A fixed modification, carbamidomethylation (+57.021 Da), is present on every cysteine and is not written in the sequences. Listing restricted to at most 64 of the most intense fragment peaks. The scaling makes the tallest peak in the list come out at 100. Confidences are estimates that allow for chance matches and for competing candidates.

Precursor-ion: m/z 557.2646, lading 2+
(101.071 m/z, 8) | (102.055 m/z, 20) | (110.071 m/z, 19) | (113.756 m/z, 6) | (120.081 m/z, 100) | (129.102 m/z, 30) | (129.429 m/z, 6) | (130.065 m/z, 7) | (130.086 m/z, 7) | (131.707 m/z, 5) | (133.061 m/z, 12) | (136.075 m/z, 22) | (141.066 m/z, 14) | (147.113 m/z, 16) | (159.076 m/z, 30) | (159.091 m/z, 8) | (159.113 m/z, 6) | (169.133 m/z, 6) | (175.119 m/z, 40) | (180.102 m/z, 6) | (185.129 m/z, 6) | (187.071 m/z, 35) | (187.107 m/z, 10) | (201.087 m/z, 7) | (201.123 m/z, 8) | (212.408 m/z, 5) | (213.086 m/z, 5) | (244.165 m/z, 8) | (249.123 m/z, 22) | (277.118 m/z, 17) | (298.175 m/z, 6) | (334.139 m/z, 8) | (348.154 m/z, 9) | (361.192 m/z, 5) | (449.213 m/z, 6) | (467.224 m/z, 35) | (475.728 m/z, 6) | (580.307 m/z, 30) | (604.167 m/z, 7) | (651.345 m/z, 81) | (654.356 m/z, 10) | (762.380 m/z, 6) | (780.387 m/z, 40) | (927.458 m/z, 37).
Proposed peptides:
#1 GEFEAIYER | 99%
Molecular formula: C50H72N12O17
Calculated mass: 1112.5138 Da
Error: +0.7 ppm
Matched intensity: 71%
Bond coverage: 6 of 8
Protein: N-acetyltransferase Eis (eis, P9WFK7)
Species: Mycobacterium tuberculosis
Neutral mass: 1112.515 Da
Order not fixed by the main ion series: G1-E2, Y7-E8
Interpreted peaks: {"F immonium": 120.081, "y5": 651.345, "y6": 780.387, "y1": 175.119, "y7": 927.458, "b2": 187.071, "y3": 467.224, "a2": 159.076, "y4": 580.307, "int(EF-CO)": 249.123, "Y immonium": 136.075, "E immonium": 102.055, "int(EF)": 277.118, "int(FEA)": 348.154, "b3": 334.139, "int(EA)": 201.087, "y6-H2O": 762.380, "int(AI)": 185.129, "y3-H2O": 449.213}

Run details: The study covers Homo sapiens and Mycobacterium tuberculosis H37Rv. Sample conditions: material: exhaled breath condensate; extract: total protein, trypsin digest. The enzyme used for digestion was trypsin. Spectra from Q Exactive HF-X.